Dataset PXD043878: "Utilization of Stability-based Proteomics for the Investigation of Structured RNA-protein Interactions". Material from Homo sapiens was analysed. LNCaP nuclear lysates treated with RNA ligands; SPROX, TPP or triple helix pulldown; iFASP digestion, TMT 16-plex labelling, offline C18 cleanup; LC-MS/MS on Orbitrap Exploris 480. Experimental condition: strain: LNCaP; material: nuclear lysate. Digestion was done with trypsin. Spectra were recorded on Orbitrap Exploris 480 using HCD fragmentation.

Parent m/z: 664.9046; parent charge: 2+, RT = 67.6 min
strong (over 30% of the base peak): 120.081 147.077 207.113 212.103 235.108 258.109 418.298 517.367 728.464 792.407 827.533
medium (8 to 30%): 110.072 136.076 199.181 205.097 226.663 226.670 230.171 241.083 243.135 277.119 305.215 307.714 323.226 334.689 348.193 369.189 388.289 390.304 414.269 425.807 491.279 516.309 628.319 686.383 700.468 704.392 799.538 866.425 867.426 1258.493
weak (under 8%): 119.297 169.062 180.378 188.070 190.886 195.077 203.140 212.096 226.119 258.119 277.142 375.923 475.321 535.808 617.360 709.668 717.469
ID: [+304.2071]-IVPNVLLEQ
Confidence in the match: very strong
Runners-up: -
Modifications: a TMTpro tag on the N-terminus
Elemental formula: C55[13C]7H106N12[15N]2O17
Monoisotopic mass: 1327.8036 Da
Share of listed intensity explained: 38%
Bond coverage: 5 of 8
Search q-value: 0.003
From protein: Citrate synthase, mitochondrial (CS, O75390)
Specificity: one end was not made by the enzyme
Fragment assignments:
  147.077 y1
  418.298 b1
  517.367 b2
  728.464 b4
  827.533 b5
  258.109 y2-18
  390.304 a1
  700.468 a4
  799.538 a5
  305.215 whole tag